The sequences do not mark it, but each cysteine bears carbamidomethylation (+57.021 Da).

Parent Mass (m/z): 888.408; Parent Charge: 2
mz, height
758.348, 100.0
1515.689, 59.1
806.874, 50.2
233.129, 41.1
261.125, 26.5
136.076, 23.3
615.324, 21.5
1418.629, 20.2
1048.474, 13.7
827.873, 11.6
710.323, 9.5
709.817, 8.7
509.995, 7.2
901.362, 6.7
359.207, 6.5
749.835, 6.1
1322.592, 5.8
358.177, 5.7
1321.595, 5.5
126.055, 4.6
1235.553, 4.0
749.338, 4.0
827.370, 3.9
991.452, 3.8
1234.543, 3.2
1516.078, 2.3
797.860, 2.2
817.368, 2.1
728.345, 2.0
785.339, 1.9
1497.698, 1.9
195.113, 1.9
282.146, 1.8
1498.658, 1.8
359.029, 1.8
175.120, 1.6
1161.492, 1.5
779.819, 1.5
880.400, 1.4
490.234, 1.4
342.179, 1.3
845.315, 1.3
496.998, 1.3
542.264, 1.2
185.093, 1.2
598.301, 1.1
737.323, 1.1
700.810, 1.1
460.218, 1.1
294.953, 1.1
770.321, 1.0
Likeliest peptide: YPPPSWGSSSDQQPSR, 0.99
PTMs: none
Formula: C77H110N22O27
Explained intensity: 89%
Source protein: Serine/threonine-protein kinase PAK 5 (PAK5, Q9P286)
Organism: Homo sapiens
Residues whose order the peaks leave open: S8-D11, P14-S15
Fragment matches: 175.12 = y1 +R; 359.21 = y3 +PS; 615.32 = y5 +QQ; 991.45 = y9; 1048.47 = y10 +G; 1234.54 = y11 +W; 1321.60 = y12 +S; 1418.63 = y13 +P; 709.82 = y13^2; 1515.69 = y14 +P; 758.35 = y14^2; 806.87 = y15^2 +P; 261.13 = b2 +YP; 358.18 = b3 +P; 542.26 = b5 +PS; 728.35 = b6 +W; 1161.49 = b11; 342.18 = y3-NH3; 598.30 = y5-NH3; 700.81 = y13-H2O^2; 1497.70 = y14-H2O; 1498.66 = y14-NH3; 749.34 = y14-H2O^2; 749.84 = y14-NH3^2; 797.86 = y15-H2O^2; 710.32 = b6-H2O; 233.13 = a2; 185.09 = PS internal; 195.11 = PP internal; 282.15 = PPS internal; 136.08 = imm. Y; 1235.55 = y11 M+1; 1322.59 = y12 M+1

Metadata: Sample from Homo sapiens. Fragmentation technique: HCD.